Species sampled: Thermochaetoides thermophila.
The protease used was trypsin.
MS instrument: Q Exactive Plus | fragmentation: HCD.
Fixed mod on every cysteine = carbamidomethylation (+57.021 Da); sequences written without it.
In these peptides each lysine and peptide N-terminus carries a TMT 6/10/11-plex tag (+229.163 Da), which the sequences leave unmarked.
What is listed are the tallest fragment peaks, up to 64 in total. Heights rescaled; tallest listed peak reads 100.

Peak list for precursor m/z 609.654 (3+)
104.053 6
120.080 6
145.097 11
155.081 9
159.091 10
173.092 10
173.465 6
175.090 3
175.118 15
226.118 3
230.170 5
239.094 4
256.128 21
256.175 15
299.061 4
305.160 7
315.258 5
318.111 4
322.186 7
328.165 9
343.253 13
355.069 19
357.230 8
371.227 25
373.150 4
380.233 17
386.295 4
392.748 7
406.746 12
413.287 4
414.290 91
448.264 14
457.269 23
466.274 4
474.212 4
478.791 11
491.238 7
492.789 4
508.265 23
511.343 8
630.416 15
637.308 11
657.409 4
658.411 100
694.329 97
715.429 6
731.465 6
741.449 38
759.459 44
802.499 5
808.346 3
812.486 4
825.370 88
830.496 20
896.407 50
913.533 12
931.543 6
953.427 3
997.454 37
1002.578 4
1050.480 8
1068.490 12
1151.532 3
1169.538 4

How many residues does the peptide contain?
Residues: 14.

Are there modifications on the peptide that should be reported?
No modifications to list.

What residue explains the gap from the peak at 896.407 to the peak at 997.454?
The residue matching the gap of 101.047 is threonine (T), residue mass 101.048.

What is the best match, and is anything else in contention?
* IAPFTATAMGEWFR [0.99]

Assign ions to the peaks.
m/z 175.118: y1
m/z 322.186: y2
m/z 508.265: y3
m/z 637.308: y4
m/z 694.329: y5
m/z 825.370: y6
m/z 896.407: y7
m/z 997.454: y8
m/z 1068.490: y9
m/z 1169.538: y10
m/z 343.253: b1
m/z 414.290: b2
m/z 511.343: b3
m/z 658.411: b4
m/z 759.459: b5
m/z 830.496: b6
m/z 931.543: b7
m/z 1002.578: b8
m/z 305.160: y2-NH3
m/z 491.238: y3-NH3
m/z 808.346: y6-NH3
m/z 1050.480: y9-H2O
m/z 1151.532: y10-H2O
m/z 741.449: b5-H2O
m/z 812.486: b6-H2O
m/z 913.533: b7-H2O
m/z 315.258: a1
m/z 386.295: a2
m/z 630.416: a4
m/z 731.465: a5
m/z 802.499: a6
m/z 145.097: TA-CO internal
m/z 155.081: TA-H2O internal
m/z 173.092: TA internal
m/z 318.111: MGE internal
m/z 373.150: GEW internal
m/z 104.053: immonium M
m/z 120.080: immonium F
m/z 159.091: immonium W
m/z 230.170: whole tag

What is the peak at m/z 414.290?
mz=414.290; ion=b2; description=the first 2 residues (IA), charge 1+